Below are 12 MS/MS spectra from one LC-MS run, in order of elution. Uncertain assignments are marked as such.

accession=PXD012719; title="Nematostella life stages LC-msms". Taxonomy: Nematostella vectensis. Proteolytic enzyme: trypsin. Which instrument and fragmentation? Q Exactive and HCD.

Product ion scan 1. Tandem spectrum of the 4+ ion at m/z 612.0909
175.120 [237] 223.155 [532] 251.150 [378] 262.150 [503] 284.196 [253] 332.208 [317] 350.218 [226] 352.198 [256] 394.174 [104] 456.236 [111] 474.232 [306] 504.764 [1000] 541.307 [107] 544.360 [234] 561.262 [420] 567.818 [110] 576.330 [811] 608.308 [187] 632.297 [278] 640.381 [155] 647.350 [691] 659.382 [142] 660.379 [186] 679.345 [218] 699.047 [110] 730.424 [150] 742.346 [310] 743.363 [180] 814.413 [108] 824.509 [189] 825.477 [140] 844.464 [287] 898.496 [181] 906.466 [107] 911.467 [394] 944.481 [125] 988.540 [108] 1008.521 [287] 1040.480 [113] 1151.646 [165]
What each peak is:
m/z 576.330: y10(2+)
m/z 647.350: b12(2+)
m/z 223.155: a2
m/z 251.150: b2
m/z 332.208: b3-18
m/z 844.464: y7
m/z 352.198: y9(3+)
m/z 175.120: y1
m/z 544.360: y4
m/z 350.218: b3
m/z 660.379: y12(2+)
m/z 898.496: y16(2+)
m/z 1151.646: y10
m/z 730.424: y6
m/z 659.382: y5
m/z 699.047: y19(3+)
m/z 567.818: y10-17(2+)
m/z 988.540: b9
Top hit: HIVPTTPIEHPAPPLNADLQKR with an M+1 precursor [secure]
PTMs: none; Calculated monoisotopic mass: 2443.3336 Da; Cleavages seen: 12 of 21; Taxon: Nematostella vectensis; Observed mass: 2444.334 Da (M+1 peak); Stretches of unproven order: H1-I2, P4-T6, P7-E9, P11-A12, P14-L15, L19-K21

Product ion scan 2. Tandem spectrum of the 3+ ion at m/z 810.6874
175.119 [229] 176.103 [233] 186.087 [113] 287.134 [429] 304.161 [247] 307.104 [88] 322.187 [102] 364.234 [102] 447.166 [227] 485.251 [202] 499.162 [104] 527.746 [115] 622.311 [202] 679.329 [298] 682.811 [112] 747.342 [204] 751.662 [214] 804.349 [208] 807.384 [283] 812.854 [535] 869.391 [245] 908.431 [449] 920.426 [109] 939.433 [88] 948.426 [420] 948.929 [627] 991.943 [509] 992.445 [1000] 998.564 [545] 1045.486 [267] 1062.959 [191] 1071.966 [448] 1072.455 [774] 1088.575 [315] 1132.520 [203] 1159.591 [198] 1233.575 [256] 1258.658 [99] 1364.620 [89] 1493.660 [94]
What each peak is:
m/z 992.445: y17(2+) isotope
m/z 948.929: y16(2+) isotope
m/z 812.854: y13(2+)
m/z 991.943: y17(2+)
m/z 908.431: y7
m/z 1071.966: y18(2+)
m/z 287.134: b3
m/z 948.426: y16(2+)
m/z 679.329: y5
m/z 807.384: y6
m/z 1045.486: y8
m/z 1233.575: y10
m/z 869.391: y14(2+)
m/z 175.119: y1
m/z 447.166: b4
m/z 804.349: precursor-18(3+)
m/z 747.342: y12(2+)
m/z 1132.520: y9
m/z 485.251: y3
m/z 622.311: y4
m/z 1062.959: y18-18(2+)
m/z 186.087: internal GQ
m/z 682.811: y11(2+)
m/z 322.187: y2
m/z 1493.660: y12
m/z 1364.620: y11
m/z 939.433: y16-18(2+)
Top hit: TGQC(+57.02)SGTIMEMTSHTQGHYFR with an M+1 precursor [secure]
PTMs: carbamidomethylation on C4; Calculated monoisotopic mass: 2428.0358 Da; Cleavages seen: 17 of 20; Taxon: Nematostella vectensis; Observed mass: 2429.040 Da (M+1 peak); Stretches of unproven order: T1-Q3, G6-T7

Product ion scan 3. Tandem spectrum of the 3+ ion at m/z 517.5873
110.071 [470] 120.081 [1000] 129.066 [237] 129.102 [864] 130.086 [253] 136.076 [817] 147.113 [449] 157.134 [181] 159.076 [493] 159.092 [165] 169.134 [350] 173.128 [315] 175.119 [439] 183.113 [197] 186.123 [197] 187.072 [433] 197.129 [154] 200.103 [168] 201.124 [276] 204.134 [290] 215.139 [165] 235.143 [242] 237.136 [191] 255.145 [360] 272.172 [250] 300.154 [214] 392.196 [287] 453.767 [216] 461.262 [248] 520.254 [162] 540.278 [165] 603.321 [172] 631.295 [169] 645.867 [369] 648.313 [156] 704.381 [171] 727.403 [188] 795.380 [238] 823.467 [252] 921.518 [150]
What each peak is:
m/z 120.081: imm. F
m/z 129.102: y1-18
m/z 159.076: a2
m/z 147.113: y1
m/z 187.072: b2
m/z 204.134: y2
m/z 392.196: y4
m/z 130.086: y1-17
m/z 795.380: y7
m/z 300.154: b3
m/z 186.123: y2-18
m/z 200.103: internal AGA
m/z 520.254: y5
m/z 648.313: y6
Top hit: DAIAGAQQFQQGMGK with an M+1 precursor [secure]
PTMs: none; Calculated monoisotopic mass: 1548.7355 Da; Cleavages seen: 8 of 14; Taxon: Nematostella vectensis; Observed mass: 1549.740 Da (M+1 peak); Stretches of unproven order: D1-A2, A4-Q8, G12-M13

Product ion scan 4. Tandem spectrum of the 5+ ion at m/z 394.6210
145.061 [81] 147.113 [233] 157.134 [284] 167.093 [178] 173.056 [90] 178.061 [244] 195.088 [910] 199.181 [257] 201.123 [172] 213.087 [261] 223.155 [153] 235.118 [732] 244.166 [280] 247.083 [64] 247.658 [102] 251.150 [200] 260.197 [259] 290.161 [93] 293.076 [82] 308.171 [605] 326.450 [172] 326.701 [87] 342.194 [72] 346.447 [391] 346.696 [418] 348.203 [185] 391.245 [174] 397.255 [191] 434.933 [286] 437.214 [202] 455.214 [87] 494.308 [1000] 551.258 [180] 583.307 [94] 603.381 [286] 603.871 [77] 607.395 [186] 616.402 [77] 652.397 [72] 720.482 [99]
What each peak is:
m/z 494.308: y4
m/z 195.088: b2
m/z 235.118: internal PH
m/z 308.171: b3
m/z 434.933: y11(3+)
m/z 213.087: internal PD
m/z 260.197: y2
m/z 147.113: y1
m/z 437.214: b4
m/z 251.150: internal HL
m/z 397.255: y3
m/z 607.395: y5
m/z 348.203: internal LPH
m/z 551.258: b5
m/z 167.093: a2
m/z 223.155: internal HL-28
m/z 247.658: y4(2+)
m/z 720.482: y6
m/z 583.307: internal PDLEK
m/z 290.161: b3-18
m/z 455.214: internal PDLE
Top hit: GHLENNPDLEKLLPHIK with an M+2 precursor [secure]
PTMs: none; Calculated monoisotopic mass: 1966.0636 Da; Cleavages seen: 11 of 16; Taxon: Nematostella vectensis; Observed mass: 1968.069 Da (M+2 peak); Stretches of unproven order: G1-H2, P7-K11

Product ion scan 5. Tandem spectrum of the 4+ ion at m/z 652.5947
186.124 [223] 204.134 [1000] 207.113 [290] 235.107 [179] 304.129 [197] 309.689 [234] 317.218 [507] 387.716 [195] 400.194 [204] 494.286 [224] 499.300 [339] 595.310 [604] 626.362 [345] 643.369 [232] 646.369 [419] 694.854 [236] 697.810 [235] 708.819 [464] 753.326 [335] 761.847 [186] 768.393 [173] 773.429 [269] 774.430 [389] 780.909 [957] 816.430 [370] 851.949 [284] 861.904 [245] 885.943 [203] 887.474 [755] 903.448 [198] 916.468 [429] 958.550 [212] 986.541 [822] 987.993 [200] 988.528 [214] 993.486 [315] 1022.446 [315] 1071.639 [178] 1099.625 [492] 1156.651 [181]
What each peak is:
m/z 780.909: b13(2+)
m/z 916.468: y16(2+)
m/z 646.369: b5
m/z 774.430: b6
m/z 816.430: y14(2+)
m/z 499.300: b4
m/z 851.949: y15(2+)
m/z 987.993: b17(2+)
m/z 387.716: b6(2+)
Top hit: LRQTFQEAAPFRDLETAHYALK with an M+2 precursor [probable]
PTMs: none; Calculated monoisotopic mass: 2604.3449 Da; Cleavages seen: 7 of 21; Taxon: Nematostella vectensis; Observed mass: 2606.350 Da (M+2 peak); Stretches of unproven order: L1-T4, A9-D13, L14-A17, H18-K22

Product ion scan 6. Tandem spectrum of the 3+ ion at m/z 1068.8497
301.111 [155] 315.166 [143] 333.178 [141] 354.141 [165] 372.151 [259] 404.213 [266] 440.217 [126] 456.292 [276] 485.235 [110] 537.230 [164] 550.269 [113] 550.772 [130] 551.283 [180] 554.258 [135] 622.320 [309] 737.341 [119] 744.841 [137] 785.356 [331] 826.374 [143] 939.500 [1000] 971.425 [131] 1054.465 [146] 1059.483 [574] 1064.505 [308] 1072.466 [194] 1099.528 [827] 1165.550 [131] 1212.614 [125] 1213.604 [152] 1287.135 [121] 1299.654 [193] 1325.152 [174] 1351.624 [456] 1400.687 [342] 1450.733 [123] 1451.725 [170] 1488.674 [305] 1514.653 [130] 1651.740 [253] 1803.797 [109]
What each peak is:
m/z 939.500: y9
m/z 1099.528: y10
m/z 1400.687: y13
m/z 456.292: y4
m/z 1299.654: y12
m/z 1325.152: y25(2+)
m/z 1451.725: y28(2+)
m/z 537.230: b6-17
m/z 301.111: b3
m/z 315.166: internal KGE
m/z 554.258: b6
m/z 550.772: y10(2+) isotope
m/z 1212.614: y11
m/z 550.269: y10(2+)
Top hit: ADNPGVYN(+0.98)GTWGGKGEVVTSIC(+57.02)PSNGQPIAR with an M+2 precursor [probable]; ADNPGVYNGTWGGKGEVVTSIC(+57.02)PSNGQPIAR with an M+3 precursor [outside chance]
PTMs: deamidation on N8 and carbamidomethylation on C22; Calculated monoisotopic mass: 3201.5149 Da; Cleavages seen: 8 of 30; Taxon: Nematostella vectensis; Observed mass: 3203.527 Da (M+2 peak); Stretches of unproven order: A1-N3, P4-V6, Y7-V18, P23-Q27, P28-R31

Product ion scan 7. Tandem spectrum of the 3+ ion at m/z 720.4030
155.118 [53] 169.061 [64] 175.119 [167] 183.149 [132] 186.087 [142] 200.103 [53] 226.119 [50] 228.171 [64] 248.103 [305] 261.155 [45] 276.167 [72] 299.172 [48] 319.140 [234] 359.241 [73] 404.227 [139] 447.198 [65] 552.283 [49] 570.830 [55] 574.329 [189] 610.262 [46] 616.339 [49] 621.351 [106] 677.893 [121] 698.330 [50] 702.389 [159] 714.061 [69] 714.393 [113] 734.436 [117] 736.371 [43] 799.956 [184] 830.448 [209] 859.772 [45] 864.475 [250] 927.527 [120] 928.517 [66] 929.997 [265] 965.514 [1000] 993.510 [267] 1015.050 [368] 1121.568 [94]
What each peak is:
m/z 965.514: y18(2+)
m/z 1015.050: y19(2+)
m/z 929.997: y17(2+)
m/z 864.475: y16(2+)
m/z 799.956: y15(2+)
m/z 175.119: y1
m/z 677.893: y13(2+)
m/z 927.527: y9
m/z 734.436: y14(2+)
m/z 714.393: precursor-17(3+) isotope
m/z 621.351: y12(2+)
m/z 359.241: y3
m/z 714.061: precursor-17(3+)
m/z 228.171: b2
m/z 570.830: y11(2+)
m/z 616.339: y6
Top hit: KVAMEMLLTGRPITAGEALR with an M+2 precursor [secure]
PTMs: none; Calculated monoisotopic mass: 2156.1810 Da; Cleavages seen: 13 of 19; Taxon: Nematostella vectensis; Observed mass: 2158.187 Da (M+2 peak); Stretches of unproven order: G10-R11, P12-T14, A15-E17, A18-L19

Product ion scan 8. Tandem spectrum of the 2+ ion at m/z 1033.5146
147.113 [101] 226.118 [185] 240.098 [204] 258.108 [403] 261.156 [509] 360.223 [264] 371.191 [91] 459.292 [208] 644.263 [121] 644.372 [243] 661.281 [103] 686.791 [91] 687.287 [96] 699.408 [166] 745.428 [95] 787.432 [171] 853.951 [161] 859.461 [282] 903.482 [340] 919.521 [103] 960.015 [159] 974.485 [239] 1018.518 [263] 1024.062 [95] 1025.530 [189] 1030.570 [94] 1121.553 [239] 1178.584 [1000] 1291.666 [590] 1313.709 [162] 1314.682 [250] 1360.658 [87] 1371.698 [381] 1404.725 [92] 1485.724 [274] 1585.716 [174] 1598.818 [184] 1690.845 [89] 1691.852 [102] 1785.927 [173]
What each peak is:
m/z 1178.584: y11
m/z 1291.666: y12
m/z 261.156: y2
m/z 258.108: b3-18
m/z 859.461: y8
m/z 360.223: y3
m/z 644.372: y6
m/z 974.485: y9
m/z 1121.553: y10
m/z 459.292: y4
m/z 644.263: b7-17
m/z 661.281: b7
m/z 1691.852: y16 isotope
m/z 147.113: y1
m/z 745.428: y7
m/z 1404.725: y13
m/z 1690.845: y16
Top hit: TSSVGNDILGFDNTGQVVNK with an M+1 precursor [secure]
PTMs: none; Calculated monoisotopic mass: 2064.0124 Da; Cleavages seen: 13 of 19; Taxon: Nematostella vectensis; Observed mass: 2065.015 Da (M+1 peak); Stretches of unproven order: T1-V4, G5-D7, G15-Q16

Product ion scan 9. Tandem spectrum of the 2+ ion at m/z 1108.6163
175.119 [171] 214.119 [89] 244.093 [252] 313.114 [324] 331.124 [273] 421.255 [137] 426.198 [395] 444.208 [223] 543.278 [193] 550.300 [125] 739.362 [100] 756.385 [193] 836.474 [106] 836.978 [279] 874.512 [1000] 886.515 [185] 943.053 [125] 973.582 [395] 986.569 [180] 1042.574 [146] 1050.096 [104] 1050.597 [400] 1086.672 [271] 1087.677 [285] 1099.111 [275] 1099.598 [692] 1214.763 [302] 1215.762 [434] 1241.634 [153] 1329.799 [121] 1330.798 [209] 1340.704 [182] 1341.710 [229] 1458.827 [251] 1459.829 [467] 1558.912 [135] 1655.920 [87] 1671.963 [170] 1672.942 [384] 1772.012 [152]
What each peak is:
m/z 874.512: y7
m/z 1459.829: y12 isotope
m/z 1215.762: y10 isotope
m/z 1050.597: y18(2+) isotope
m/z 973.582: y8
m/z 426.198: b4-18
m/z 313.114: b3-18
m/z 1214.763: y10
m/z 1087.677: y9 isotope
m/z 836.978: y14(2+) isotope
m/z 331.124: b3
m/z 1086.672: y9
m/z 244.093: b2
m/z 1458.827: y12
m/z 1341.710: b12 isotope
m/z 444.208: b4
m/z 1330.798: y11 isotope
m/z 543.278: b5
m/z 756.385: b7
m/z 1340.704: b12
m/z 175.119: y1
m/z 1241.634: b11
m/z 421.255: y3
m/z 550.300: y4
m/z 1329.799: y11
m/z 836.474: y14(2+)
m/z 1050.096: y18(2+)
m/z 739.362: b7-17
m/z 214.119: internal VN
Top hit: DQSLVNVEDKIVPVKEVFR with an M+2 precursor [secure]
PTMs: none; Calculated monoisotopic mass: 2213.2056 Da; Cleavages seen: 14 of 18; Taxon: Nematostella vectensis; Observed mass: 2215.218 Da (M+2 peak); Stretches of unproven order: N6-V7, P13-K15, V17-F18

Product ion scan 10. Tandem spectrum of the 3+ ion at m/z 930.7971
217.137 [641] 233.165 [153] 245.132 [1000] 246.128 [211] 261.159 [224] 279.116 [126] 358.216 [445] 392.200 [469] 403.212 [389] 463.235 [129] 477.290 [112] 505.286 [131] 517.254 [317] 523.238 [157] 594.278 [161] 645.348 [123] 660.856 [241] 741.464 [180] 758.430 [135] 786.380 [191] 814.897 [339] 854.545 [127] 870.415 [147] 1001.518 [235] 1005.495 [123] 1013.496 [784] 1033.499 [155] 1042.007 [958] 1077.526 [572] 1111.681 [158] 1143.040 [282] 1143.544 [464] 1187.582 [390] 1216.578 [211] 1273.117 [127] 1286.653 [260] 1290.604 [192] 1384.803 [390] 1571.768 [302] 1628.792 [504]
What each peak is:
m/z 245.132: b2
m/z 1042.007: y20(2+)
m/z 1013.496: y19(2+)
m/z 217.137: a2
m/z 1077.526: y21(2+)
m/z 1628.792: y15
m/z 392.200: internal MLF
m/z 1143.544: y22(2+) isotope
m/z 358.216: b3
m/z 1187.582: y10
m/z 403.212: y3
m/z 814.897: y15(2+)
m/z 517.254: y4
m/z 1571.768: y14
m/z 1143.040: y22(2+)
m/z 1286.653: y11
m/z 1001.518: y8
m/z 261.159: internal LF
m/z 1216.578: y23(2+)
m/z 786.380: y14(2+)
m/z 523.238: internal MLFM
m/z 1033.499: y20-17(2+)
m/z 233.165: internal LF-28
m/z 870.415: y16-17(2+)
m/z 758.430: y6
m/z 505.286: b4
m/z 463.235: internal LFMA
m/z 1273.117: y24(2+)
m/z 279.116: internal FM
m/z 645.348: y5
m/z 477.290: a4
Top hit: IMLFMAGPATQGPGMVADNELKNPMR with an M+1 precursor [secure]
PTMs: none; Calculated monoisotopic mass: 2788.3533 Da; Cleavages seen: 15 of 25; Taxon: Nematostella vectensis; Observed mass: 2789.369 Da (M+1 peak); Stretches of unproven order: I1-M2, P8-Q11, P13-M15, A17-D18, N19-E20, P24-R26

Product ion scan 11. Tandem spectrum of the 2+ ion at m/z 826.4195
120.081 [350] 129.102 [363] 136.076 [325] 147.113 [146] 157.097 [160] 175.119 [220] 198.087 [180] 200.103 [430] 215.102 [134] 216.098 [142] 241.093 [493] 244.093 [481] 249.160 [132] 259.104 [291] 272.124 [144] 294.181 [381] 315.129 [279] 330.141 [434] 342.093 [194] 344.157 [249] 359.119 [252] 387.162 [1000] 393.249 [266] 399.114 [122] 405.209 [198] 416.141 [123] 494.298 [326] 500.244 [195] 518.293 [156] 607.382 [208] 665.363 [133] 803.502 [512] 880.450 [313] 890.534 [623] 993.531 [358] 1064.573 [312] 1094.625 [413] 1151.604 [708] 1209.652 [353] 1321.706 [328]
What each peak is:
m/z 890.534: y8
m/z 803.502: y7
m/z 200.103: b2
m/z 1094.625: y10
m/z 294.181: y2
m/z 129.102: y1-18
m/z 1209.652: y11
m/z 120.081: imm. F
m/z 494.298: y4
m/z 315.129: b3
m/z 393.249: y3
m/z 359.119: internal DQD
m/z 607.382: y5
m/z 147.113: y1
m/z 416.141: internal DQDG
Top hit: (+43.01)-GVDQDGFSPVLTVFK [favoured]
Observed mass: 1650.824 Da

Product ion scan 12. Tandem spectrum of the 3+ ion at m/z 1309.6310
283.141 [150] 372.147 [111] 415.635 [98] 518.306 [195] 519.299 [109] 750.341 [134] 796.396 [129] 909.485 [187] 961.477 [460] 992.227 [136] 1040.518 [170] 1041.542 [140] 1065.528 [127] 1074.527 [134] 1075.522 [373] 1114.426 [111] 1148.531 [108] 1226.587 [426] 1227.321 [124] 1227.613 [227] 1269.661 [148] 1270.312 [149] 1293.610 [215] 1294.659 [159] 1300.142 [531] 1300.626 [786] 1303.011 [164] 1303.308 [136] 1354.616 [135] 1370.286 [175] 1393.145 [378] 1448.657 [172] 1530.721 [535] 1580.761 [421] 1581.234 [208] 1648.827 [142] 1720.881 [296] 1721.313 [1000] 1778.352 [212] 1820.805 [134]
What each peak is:
m/z 1721.313: y28(2+)
m/z 1530.721: y24(2+)
m/z 1226.587: y9
m/z 1778.352: y29(2+)
m/z 518.306: y4
m/z 909.485: y7
m/z 1040.518: y8
m/z 283.141: internal PNA
m/z 1303.308: precursor-18(3+)
m/z 750.341: b8-17
m/z 796.396: y6
Top hit: AGEINPNAVYLSDLLYESEYESQ(+0.98)IWMLYDTNKR with an M+1 precursor [favoured]; AGEINPN(+0.98)AVYLSDLLYESEYESQIWMLYDTNKR with an M+1 precursor [outside chance]; AGEINPNAVYLSDLLYESEYESQIWMLYDTNKR with an M+2 precursor [outside chance]
Taxon: Nematostella vectensis; Observed mass: 3925.871 Da (M+1 peak)